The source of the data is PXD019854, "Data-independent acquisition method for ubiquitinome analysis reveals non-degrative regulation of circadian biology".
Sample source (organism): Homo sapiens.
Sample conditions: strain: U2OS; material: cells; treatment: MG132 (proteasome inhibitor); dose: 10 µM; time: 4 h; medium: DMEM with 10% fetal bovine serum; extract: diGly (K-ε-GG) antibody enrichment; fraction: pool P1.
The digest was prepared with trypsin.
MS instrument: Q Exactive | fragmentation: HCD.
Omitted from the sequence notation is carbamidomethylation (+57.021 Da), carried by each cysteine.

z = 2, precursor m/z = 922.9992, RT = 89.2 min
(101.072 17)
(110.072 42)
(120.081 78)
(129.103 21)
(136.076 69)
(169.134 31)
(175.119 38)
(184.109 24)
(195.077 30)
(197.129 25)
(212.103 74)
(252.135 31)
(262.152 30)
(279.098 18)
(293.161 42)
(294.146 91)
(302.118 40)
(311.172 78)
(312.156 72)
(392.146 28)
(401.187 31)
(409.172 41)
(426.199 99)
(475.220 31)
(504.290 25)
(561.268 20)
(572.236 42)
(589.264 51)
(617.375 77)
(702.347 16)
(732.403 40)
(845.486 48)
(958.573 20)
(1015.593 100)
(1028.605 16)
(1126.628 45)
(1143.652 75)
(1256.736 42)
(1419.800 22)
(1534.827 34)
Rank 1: NPVDYIQGLLDLK(gg)SR [very strong]
Modifications: a diglycine remnant of ubiquitin on K13
Calculated monoisotopic mass: 1843.9792 Da
Bond coverage: 13 of 14
Species: Homo sapiens
Residues whose order the peaks leave open: N1-P2
Ions assigned:
| m/z | ion |
|---|---|
| 1015.593 | y8 |
| 426.199 | b4 |
| 294.146 | b3-NH3 |
| 311.172 | b3 |
| 617.375 | y4 |
| 1143.652 | y9 |
| 212.103 | b2 |
| 312.156 | int PVD |
| 136.076 | Imm-Y |
| 589.264 | b5 |
| 845.486 | y6 |
| 1126.628 | y9-NH3 |
| 1256.736 | y10 |
| 293.161 | b3-H2O |
| 572.236 | b5-NH3 |
| 409.172 | b4-NH3 |
| 732.403 | y5 |
| 175.119 | y1 |
| 1534.827 | y12 |
| 475.220 | int PVDY |
| 169.134 | int PV-CO |
| 195.077 | b2-NH3 |
| 262.152 | y2 |
| 504.290 | y3 |
| 197.129 | int PV |
| 184.109 | a2 |
| 1419.800 | y11 |
| 958.573 | y7 |
| 561.268 | a5 |
| 279.098 | int DY |
| 101.072 | Imm-Q |
| 702.347 | b6 |